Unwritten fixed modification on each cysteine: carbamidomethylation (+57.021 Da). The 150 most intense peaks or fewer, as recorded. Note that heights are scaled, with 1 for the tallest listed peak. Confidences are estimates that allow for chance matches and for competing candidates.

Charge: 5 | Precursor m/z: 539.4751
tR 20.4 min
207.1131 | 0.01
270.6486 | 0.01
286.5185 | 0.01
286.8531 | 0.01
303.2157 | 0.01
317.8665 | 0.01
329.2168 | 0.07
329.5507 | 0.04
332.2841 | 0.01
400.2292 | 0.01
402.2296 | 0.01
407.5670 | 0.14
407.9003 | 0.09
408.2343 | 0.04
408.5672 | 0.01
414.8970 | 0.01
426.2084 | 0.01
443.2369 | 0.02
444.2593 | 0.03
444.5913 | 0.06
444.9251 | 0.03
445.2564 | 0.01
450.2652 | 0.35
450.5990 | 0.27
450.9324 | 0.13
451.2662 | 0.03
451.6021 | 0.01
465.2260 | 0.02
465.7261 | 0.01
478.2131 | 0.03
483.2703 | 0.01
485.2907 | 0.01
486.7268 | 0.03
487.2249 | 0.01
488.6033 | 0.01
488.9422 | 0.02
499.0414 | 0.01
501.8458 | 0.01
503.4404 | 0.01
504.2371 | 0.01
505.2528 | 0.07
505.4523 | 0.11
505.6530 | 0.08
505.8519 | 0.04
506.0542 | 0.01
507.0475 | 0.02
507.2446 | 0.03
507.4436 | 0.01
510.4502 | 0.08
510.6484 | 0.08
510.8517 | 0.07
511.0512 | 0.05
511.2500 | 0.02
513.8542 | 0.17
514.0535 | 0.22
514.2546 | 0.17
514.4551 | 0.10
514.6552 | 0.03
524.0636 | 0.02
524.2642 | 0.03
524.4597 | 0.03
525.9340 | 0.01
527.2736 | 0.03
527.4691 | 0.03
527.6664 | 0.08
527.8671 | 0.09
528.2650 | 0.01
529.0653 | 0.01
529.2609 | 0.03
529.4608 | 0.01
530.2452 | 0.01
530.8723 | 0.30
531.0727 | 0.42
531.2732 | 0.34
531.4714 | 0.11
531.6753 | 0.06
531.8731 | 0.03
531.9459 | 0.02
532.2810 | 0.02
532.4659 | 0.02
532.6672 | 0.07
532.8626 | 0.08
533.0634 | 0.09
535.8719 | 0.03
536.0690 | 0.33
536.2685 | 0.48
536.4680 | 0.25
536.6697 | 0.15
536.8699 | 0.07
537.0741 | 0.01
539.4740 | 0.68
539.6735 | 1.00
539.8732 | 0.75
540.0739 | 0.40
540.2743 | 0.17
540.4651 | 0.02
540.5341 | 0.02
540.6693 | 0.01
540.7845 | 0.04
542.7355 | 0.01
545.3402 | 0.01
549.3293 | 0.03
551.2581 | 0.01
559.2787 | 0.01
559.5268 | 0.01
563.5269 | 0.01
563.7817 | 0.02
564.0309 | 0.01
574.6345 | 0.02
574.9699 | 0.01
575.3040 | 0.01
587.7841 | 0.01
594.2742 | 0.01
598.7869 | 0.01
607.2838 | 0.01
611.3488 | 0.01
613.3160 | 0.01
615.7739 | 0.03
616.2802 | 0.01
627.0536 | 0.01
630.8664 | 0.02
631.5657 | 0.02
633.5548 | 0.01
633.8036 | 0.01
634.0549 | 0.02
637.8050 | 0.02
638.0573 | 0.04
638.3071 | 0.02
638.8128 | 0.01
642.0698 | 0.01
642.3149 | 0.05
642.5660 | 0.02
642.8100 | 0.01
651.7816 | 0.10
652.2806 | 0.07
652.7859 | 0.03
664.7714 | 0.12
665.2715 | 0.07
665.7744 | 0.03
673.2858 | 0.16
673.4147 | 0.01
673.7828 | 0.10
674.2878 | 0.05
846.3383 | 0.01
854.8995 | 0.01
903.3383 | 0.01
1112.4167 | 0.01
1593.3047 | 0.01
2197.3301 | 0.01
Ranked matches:
  [+43.0058]-KRDREEDEEDAYERRKLERK 0.90
Organism: Homo sapiens | Observed mass: 2692.339 Da | Order not fixed by the main ion series: R2-D3, R4-D7, A11-E13, R14-K16, L17-E18, R19-K20
Peak identities: y2 (303.2157); y7³⁺ (329.2168); y7³⁺ isotope (329.5507); b3-NH3 (426.2084); b3 (443.2369); y10³⁺ (450.2652); y10³⁺ isotope (450.5990); y10³⁺ 2nd isotope (450.9324); y10³⁺ 3rd isotope (451.2662); b7-NH3²⁺ (478.2131); b7²⁺ (486.7268); b7²⁺ isotope (487.2249); y11³⁺ (488.6033); y11³⁺ isotope (488.9422); y19⁵⁺ (505.2528); y19⁵⁺ isotope (505.4523); y19⁵⁺ 2nd isotope (505.6530); y19⁵⁺ 3rd isotope (505.8519); prec-H2O⁵⁺ (535.8719); prec-NH3⁵⁺ (536.0690); prec-NH3⁵⁺ isotope (536.2685); prec-NH3⁵⁺ 2nd isotope (536.4680); prec-NH3⁵⁺ 3rd isotope (536.6697); prec⁵⁺ (539.4740); prec⁵⁺ isotope (539.6735); prec⁵⁺ 2nd isotope (539.8732); prec⁵⁺ 3rd isotope (540.0739); b8-NH3²⁺ (542.7355); y4 (545.3402); y8-NH3²⁺ (549.3293); b8²⁺ (551.2581); y13³⁺ (574.6345); y13³⁺ isotope (574.9699); y13³⁺ 2nd isotope (575.3040); b9²⁺ (615.7739); b9²⁺ isotope (616.2802); y9-NH3²⁺ (630.8664); b10-NH3²⁺ (664.7714); b10-NH3²⁺ isotope (665.2715); b10-NH3²⁺ 2nd isotope (665.7744); b10²⁺ (673.2858); b10²⁺ isotope (673.7828); b10²⁺ 2nd isotope (674.2878); b13-NH3²⁺ (846.3383)

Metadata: The specimen is from Homo sapiens. Recorded for this sample: strain: U2OS; treatment: hydroxyurea; time: 2 h; extract: His10-SUMO-2 conjugate purification (denaturing). Digested with trypsin. Fragmentation | HCD.